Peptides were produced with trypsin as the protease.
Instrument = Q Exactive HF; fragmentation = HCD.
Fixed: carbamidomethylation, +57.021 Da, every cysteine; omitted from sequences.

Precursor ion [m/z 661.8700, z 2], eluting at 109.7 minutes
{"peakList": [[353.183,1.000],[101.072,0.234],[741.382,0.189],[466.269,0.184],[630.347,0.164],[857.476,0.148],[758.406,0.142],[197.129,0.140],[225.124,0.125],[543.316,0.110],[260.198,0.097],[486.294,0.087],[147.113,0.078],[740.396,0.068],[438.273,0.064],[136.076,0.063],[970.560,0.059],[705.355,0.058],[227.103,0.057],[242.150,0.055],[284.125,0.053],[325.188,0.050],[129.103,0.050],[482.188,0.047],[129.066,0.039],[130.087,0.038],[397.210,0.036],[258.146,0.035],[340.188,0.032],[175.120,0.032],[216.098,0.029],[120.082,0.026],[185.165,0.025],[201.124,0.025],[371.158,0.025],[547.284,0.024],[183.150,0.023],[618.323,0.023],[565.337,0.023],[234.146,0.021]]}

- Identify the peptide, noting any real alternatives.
  #1 [Gln->pyro-Glu]-QIQLVQSGPELK (99%)

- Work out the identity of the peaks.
  - 353.183: b3
- 101.072: Imm-Q
- 741.382: y7-17
- 466.269: b4
- 630.347: y6
- 857.476: y8
- 758.406: y7
- 197.129: a2
- 225.124: b2
- 543.316: y5
- 260.198: y2
- 486.294: y4
- 147.113: y1
- 740.396: y7-18
- 438.273: a4
- 970.560: y9
- 227.103: int(PE)
- 242.150: int(IQ)
- 284.125: int(GPE)
- 325.188: a3
- 129.103: y1-18
- 130.087: y1-17
- 397.210: int(GPEL)
- 340.188: int(PEL)
- 216.098: int(QS)
- 371.158: int(SGPE)
- 565.337: b5

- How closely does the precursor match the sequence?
  Since the calculated m/z is 661.8694, the error works out to +1.0 ppm.

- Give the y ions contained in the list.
  y1, y2, y4, y5, y6, y7, y8 and y9.

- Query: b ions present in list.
  b2, b3, b4 and b5.